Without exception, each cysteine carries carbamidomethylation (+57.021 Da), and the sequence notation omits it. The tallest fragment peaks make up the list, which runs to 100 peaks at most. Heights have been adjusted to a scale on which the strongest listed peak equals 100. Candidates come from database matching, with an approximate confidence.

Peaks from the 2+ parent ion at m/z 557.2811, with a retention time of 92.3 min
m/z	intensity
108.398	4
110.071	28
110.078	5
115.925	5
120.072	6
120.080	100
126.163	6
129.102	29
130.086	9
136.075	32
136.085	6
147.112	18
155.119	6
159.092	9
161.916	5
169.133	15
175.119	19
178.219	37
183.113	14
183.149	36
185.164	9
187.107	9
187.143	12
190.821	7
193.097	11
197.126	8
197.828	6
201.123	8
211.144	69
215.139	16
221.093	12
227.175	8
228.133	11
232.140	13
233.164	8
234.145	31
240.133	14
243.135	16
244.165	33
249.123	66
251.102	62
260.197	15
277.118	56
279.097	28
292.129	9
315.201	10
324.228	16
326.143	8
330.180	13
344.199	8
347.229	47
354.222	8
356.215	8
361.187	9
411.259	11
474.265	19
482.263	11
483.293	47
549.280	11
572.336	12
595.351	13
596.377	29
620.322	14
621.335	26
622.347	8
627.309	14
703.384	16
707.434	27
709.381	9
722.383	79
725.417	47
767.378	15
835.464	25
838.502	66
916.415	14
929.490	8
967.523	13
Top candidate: DYITFIEGR (prob. 99%)
Precursor mass error: -2.3 ppm | Bond coverage: 6 of 8 | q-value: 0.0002 | Source protein: Membrane-bound glycerophospholipid O-acyltransferase 2 (MBOAT2, Q6ZWT7) | Location: 197-205 | Taxon: Homo sapiens | Measured neutral mass: 1112.548 Da | Order not fixed by the main ion series: D1-Y2, I6-E7
Matched peaks:
175.119 → y1
232.140 → y2
474.265 → y4
621.335 → y5
722.383 → y6
835.464 → y7
279.097 → b2
251.102 → a2
120.080 → Imm-F
136.075 → Imm-Y

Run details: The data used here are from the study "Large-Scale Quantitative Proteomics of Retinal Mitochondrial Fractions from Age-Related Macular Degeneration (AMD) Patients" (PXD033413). This sample is of Homo sapiens origin. Experimental condition: material: retinal pigment epithelium, organelle-enriched fraction; clinical group: early AMD (Minnesota Grading System stage 2). Proteins were proteolysed with trypsin. The peptides were measured on Orbitrap Fusion Lumos.